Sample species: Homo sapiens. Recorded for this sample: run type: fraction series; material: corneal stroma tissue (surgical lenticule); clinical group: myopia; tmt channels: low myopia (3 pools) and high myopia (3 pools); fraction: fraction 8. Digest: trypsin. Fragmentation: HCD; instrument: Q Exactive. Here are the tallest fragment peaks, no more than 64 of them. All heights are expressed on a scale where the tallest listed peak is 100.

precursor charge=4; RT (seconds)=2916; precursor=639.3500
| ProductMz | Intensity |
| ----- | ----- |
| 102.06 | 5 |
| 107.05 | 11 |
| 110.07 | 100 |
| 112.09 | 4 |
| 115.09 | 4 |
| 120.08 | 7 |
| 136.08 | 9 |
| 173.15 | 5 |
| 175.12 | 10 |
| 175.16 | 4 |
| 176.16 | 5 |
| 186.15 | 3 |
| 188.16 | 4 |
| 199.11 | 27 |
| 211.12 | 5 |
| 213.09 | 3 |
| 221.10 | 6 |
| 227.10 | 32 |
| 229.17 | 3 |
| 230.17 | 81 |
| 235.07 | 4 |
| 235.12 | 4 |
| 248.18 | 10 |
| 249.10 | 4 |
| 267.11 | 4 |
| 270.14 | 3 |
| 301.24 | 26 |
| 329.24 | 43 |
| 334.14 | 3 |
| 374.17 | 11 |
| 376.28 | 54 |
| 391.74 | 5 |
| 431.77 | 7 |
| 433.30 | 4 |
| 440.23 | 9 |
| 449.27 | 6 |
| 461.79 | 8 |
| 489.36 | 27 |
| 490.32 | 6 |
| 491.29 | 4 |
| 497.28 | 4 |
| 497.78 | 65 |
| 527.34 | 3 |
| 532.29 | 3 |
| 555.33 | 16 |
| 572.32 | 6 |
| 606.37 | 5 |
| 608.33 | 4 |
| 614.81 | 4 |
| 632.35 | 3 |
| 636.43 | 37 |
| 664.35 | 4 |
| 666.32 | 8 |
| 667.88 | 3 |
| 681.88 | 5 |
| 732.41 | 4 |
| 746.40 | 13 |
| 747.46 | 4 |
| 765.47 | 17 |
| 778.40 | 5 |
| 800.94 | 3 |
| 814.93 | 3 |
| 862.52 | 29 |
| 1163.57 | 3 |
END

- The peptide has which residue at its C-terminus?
  It is lysine (K).

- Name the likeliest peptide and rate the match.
  (tmt)-VPEARPN(deam)SM(ox)VVEHPEFLK(tmt)
Confidence: secure

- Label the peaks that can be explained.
  * 102.06 = E immonium
* 110.07 = H immonium
* 112.09 = R-NH3 immonium
* 120.08 = F immonium
* 199.11 = PE-CO internal
* 213.09 = PN(deam) internal
* 227.10 = PE internal
* 230.17 = intact tag
* 235.07 = SM(ox) internal
* 235.12 = HP internal
* 249.10 = EH-H2O internal
* 267.11 = EH internal
* 301.24 = a1
* 329.24 = b1
* 334.14 = SM(ox)V internal
* 374.17 = PEF internal
* 376.28 = y1
* 391.74 = b5²⁺
* 431.77 = y5²⁺
* 440.23 = ARPN(deam) internal
* 489.36 = y2
* 491.29 = y6-H2O²⁺
* 497.78 = b7²⁺
* 527.34 = a3
* 532.29 = b8-H2O²⁺
* 555.33 = b3
* 614.81 = b9²⁺
* 636.43 = y3
* 664.35 = b10²⁺
* 666.32 = PEARPN(deam) internal
* 747.46 = y4-H2O
* 765.47 = y4
* 778.40 = b12²⁺
* 862.52 = y5

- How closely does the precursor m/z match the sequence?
  Theoretical m/z 639.3489; mass error +1.6 ppm.

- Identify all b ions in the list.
  b1, b3, b5, b7, b9, b10 and b12.

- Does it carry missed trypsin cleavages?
  No missed sites.